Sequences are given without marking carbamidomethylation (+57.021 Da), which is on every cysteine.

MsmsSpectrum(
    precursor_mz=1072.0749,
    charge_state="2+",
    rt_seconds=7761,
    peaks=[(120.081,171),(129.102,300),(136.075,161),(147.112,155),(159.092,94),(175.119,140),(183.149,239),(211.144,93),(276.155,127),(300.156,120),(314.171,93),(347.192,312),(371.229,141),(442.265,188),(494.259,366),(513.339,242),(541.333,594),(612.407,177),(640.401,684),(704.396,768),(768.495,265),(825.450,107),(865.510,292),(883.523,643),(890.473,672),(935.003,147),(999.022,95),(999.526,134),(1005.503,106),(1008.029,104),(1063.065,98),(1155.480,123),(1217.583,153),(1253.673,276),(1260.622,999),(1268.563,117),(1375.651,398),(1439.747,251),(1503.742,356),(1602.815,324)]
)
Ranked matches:
1. KLEAVVKDPASDWPLFAEK - 99%
PTMs: none
Mass error: -0.4 ppm
Backbone bonds with an ion: 14 of 18
Residues whose order the peaks leave open: L2-E3, P9-S11, P14-L15
Fragment assignments: 1260.62 y11, 704.40 y6, 640.40 b6, 890.47 y7, 883.52 b8, 541.33 b5, 1375.65 y12, 494.26 y4, 1503.74 y13, 1602.82 y14, 347.19 y3, 129.10 y1-H2O, 865.51 b8-H2O, 1253.67 b12, 768.50 b7, 1439.75 b13, 513.34 a5, 183.15 internal PL-CO, 442.27 b4, 612.41 a6, 120.08 immonium F, 147.11 y1, 371.23 b3, 999.53 b18 2+ 13C, 276.16 y2, 300.16 internal EAV, 825.45 b15 2+, 1005.50 y8, 1008.03 y18 2+, 1063.07 p-H2O 2+, 999.02 b18 2+, 159.09 immonium W, 211.14 internal PL, 314.17 internal LEA

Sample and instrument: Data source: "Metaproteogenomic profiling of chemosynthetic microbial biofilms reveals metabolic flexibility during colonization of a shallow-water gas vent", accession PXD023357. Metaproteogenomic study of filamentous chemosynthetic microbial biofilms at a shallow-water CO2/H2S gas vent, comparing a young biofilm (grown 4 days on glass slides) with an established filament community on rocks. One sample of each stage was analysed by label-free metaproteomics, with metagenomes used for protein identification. The sample: organism: microbial mat metagenome (Epsilon- and Gammaproteobacteria); material: filamentous microbial biofilm; setting: shallow-water marine gas vent, about 3 m depth; extract: total protein, Laemmli buffer and urea, in-gel trypsin digest; method: label-free nanoLC-MS/MS, C18, Q Exactive HF, data-dependent acquisition. The enzyme used for digestion was trypsin.